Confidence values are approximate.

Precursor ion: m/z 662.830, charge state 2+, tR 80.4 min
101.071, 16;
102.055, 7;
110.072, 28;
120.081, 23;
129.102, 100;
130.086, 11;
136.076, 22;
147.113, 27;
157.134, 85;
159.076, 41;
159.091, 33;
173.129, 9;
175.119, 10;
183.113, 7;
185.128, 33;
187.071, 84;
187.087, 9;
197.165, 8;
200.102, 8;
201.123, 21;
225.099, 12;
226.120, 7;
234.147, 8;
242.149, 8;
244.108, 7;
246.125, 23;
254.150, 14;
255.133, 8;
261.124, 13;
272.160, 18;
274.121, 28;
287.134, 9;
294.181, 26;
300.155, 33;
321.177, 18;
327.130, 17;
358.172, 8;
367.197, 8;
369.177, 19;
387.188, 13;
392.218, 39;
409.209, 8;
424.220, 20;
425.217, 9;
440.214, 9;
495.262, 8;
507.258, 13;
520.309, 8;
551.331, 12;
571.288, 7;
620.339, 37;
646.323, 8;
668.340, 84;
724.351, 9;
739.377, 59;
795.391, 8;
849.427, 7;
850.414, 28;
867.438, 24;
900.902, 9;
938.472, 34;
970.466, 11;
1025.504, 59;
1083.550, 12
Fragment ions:
y1+	147.113
y3+	367.197
y4+	424.220
y5+	571.288
y6+	668.340
y7+	739.377
y8+	867.438
y9+	938.472
y10+	1025.504
b2+	187.071
b3+	300.155
b4+	387.188
y1-H2O+	129.102
y1-NH3+	130.086
y8-NH3+	850.414
b4-H2O+	369.177
b5-H2O+	440.214
a2+	159.076
a3+	272.160
int(AL-CO)	157.134
int(LS-CO)	173.129
int(LS-H2O)	183.113
int(AL)	185.128
int(AQ)	200.102
int(LS)	201.123
int(SAQ)	287.134
int(SAQA)	358.172
imm. Q	101.071
imm. F	120.081
imm. Y	136.076
First choice: DALSAQAPFGGYK
Assignment confidence: 99%
Other contenders: n/a
Theoretical neutral mass: 1323.6459 Da
Intensity explained: 66%
Backbone bonds with an ion: 10 of 12
Observed mass: 1323.645 Da
Cleavage: one end was not made by the enzyme

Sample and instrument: organism=Nematostella vectensis. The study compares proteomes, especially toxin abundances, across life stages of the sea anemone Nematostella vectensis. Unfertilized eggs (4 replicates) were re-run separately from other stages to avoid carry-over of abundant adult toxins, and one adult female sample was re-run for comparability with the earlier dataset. Proteolysis: trypsin. Fragmentation was carried out by HCD, with Q Exactive as the instrument.